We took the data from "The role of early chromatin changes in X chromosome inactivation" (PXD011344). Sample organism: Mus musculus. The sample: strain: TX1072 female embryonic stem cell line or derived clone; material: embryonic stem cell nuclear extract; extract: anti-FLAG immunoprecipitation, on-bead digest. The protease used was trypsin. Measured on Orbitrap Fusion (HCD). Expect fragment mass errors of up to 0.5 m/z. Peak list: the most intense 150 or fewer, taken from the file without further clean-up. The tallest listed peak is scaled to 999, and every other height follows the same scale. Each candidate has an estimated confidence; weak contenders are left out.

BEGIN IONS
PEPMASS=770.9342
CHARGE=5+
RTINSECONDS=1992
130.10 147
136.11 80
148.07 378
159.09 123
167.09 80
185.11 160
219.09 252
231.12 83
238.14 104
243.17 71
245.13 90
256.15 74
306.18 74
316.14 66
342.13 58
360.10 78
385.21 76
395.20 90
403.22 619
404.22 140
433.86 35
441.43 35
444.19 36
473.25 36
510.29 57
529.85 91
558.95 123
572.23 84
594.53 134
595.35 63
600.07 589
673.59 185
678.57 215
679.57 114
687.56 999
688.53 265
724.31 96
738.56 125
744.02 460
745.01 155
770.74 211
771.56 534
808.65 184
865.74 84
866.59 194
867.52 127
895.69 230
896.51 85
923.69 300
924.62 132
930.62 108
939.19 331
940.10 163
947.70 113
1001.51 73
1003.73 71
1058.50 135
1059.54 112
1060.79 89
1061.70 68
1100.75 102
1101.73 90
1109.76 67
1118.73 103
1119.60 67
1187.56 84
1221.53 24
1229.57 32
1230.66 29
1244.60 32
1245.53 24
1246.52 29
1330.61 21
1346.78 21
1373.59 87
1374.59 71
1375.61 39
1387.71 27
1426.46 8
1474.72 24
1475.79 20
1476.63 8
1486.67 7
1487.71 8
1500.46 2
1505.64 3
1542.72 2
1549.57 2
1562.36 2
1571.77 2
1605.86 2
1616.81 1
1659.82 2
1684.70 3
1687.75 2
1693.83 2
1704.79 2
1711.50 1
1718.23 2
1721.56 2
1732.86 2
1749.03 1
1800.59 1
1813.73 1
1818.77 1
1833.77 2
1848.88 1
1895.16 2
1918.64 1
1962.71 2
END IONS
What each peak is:
y1 +E 148.07
y2 +A 219.09
y3 +S 306.18
y4 +P 403.22
y16^2+ 895.69
y17^2+ +S 939.19
y18^2+ +E 1003.73
y20^2+ +DD 1118.73
b3 +WAH 395.20
b4 +D 510.29
b9 1058.50
b9^2+ 529.85
b10 +E 1187.56
b10^2+ 594.53
b11 +G 1244.60
b12 +E 1373.59
b12^2+ 687.56
b13^2+ +I 744.02
b14^2+ +E 808.65
b15^2+ +D 865.74
b16^2+ +D 923.69
y1-H2O 130.10
y4-H2O 385.21
immonium W 159.09
y4 13C 404.22
b9 13C 1059.54
b11 13C 1245.53
Best match: WAHDKFSGEEGEIEDDESGTENREEKDSLQPSAE
Conf.: 0.98
Calculated mass: 3849.6362 Da; Precursor mass error: -0.4 ppm; Matched intensity: 49%; Cleavages seen: 16 of 33; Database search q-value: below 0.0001; Organism: Mus musculus; Neutral mass: 3849.635 Da; Order not shown by the fragments: W1-H3, K5-E9, G19-Q30